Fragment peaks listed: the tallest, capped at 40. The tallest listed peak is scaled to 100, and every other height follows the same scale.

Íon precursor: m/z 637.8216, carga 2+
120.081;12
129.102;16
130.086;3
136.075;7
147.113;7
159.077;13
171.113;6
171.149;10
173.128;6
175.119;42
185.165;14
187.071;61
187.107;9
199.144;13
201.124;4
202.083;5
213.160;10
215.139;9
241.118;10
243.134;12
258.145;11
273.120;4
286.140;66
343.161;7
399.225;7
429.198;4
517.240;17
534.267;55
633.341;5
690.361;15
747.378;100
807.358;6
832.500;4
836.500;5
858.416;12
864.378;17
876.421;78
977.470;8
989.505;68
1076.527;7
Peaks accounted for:
175.119	y1 +R
534.267	y4 +PFD
633.341	y5 +V
690.361	y6 +G
747.378	y7 +G
876.421	y8 +E
989.505	y9 +L
187.071	b2 +DA
286.140	b3 +V
399.225	b4 +L
273.120	y2-NH3
517.240	y4-NH3
858.416	y8-H2O
159.077	a2
258.145	a3
171.113	int AV
185.165	int VL-CO
213.160	int VL
215.139	int LE-CO
243.134	int LE
343.161	int EGGV
120.081	imm(F)
ID: DAVLEGGVPFDR [very strong]
Mods: none
Theoretical neutral mass: 1273.6303 Da
Precursor mass error: -1.3 ppm
Bond coverage: 8 of 11
Protein: Cathecol O-methyltransferase 1 (CTOMT1, A0A3Q7I9E2)
Position in protein: 146-157
Organism: Solanum lycopersicum
Neutral mass: 1273.629 Da
Order not shown by the fragments: D1-A2, P9-D11

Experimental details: In terms of species, the sample is from Solanum lycopersicum. Sample conditions: strain: Micro-Tom; material: stamens from 10 mm floral buds. Proteolysis: trypsin. MS instrument: Q Exactive.